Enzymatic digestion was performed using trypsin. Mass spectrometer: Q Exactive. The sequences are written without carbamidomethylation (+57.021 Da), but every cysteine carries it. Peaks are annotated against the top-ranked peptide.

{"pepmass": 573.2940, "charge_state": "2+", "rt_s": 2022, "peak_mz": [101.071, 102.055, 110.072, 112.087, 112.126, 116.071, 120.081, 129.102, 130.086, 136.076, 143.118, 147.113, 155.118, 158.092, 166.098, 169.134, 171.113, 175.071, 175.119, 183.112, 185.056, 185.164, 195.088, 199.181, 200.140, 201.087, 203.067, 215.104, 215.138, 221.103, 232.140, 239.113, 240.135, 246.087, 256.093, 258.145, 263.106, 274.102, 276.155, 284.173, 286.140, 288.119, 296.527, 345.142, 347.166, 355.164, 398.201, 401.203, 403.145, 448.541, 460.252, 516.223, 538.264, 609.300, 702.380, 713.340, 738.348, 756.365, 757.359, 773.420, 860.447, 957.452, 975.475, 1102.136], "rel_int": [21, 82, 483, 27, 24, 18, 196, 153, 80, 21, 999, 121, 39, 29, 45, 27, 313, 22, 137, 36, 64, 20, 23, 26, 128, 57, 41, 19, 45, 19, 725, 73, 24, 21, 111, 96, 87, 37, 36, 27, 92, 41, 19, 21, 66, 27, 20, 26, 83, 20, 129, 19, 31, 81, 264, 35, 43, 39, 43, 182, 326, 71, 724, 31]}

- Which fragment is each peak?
  m/z 175.119: y(1) +R
m/z 232.140: y(2) +G
m/z 347.166: y(3) +D
m/z 460.252: y(4) +I
m/z 702.380: y(6) +EI
m/z 773.420: y(7) +A
m/z 860.447: y(8) +S
m/z 975.475: y(9) +D
m/z 171.113: b(2) +AV
m/z 286.140: b(3) +D
m/z 158.092: y(1)-NH3
m/z 355.164: b(4)-H2O
m/z 143.118: a(2)
m/z 258.145: a(3)
m/z 175.071: internal DS-CO
m/z 185.056: internal DS-H2O
m/z 201.087: internal AE
m/z 203.067: internal DS
m/z 215.104: internal VD
m/z 256.093: internal DSA-H2O
m/z 274.102: internal DSA
m/z 288.119: internal SAE
m/z 401.203: internal SAEI
m/z 403.145: internal DSAE
m/z 102.055: Imm-E
m/z 112.087: Imm-R-NH3

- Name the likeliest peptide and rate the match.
  AVDSAEIIDGR
Confidence: 99%
Competing matches: n/a